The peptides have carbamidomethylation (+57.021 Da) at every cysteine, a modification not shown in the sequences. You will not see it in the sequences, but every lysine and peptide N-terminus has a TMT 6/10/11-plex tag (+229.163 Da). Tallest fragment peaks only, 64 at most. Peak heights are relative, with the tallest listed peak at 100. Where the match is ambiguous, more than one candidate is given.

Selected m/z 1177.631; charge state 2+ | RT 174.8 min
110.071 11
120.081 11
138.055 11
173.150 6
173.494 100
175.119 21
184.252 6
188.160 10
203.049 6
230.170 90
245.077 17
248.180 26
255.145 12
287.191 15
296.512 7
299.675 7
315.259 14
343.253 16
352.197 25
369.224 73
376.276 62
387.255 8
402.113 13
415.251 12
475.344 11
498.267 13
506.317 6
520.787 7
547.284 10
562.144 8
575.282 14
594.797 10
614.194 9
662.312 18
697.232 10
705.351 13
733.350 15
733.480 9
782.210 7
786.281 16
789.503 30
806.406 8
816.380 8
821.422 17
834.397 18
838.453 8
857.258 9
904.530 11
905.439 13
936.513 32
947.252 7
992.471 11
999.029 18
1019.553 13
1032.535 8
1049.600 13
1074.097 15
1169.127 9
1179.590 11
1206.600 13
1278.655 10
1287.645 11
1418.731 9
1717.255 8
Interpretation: GQCSATASLTVLPLVEEPPR (secure, 99%)
Cleavages seen: 14 of 19; Observed mass: 2353.247 Da; Order taken from the database: L9-T10, P13-E16
Ions assigned:
175.119 y1
230.170 whole tag
255.145 y2-NH3
287.191 b1
352.197 y3-NH3
369.224 y3
387.255 a2
415.251 b2
498.267 y4
547.284 a3
575.282 b3
662.312 b4
705.351 a5
733.350 b5
806.406 a6
816.380 b6-H2O
834.397 b6
905.439 b7
936.513 y8
992.471 b8
1049.600 y9
1169.127 parent-NH3 2+
1206.600 b10
1287.645 b11-H2O

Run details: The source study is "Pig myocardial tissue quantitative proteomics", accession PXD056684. Sample organism: Sus scrofa domesticus. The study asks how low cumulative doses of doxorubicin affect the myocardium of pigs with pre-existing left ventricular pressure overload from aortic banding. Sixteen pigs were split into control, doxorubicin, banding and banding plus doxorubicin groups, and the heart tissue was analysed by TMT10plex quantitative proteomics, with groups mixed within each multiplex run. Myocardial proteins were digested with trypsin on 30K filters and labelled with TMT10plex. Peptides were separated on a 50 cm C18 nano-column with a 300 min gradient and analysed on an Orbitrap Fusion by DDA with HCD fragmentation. Conditions of this sample: strain: Large White; material: myocardial tissue. Protein cleavage by trypsin. MS/MS on Orbitrap Fusion, fragmentation by HCD.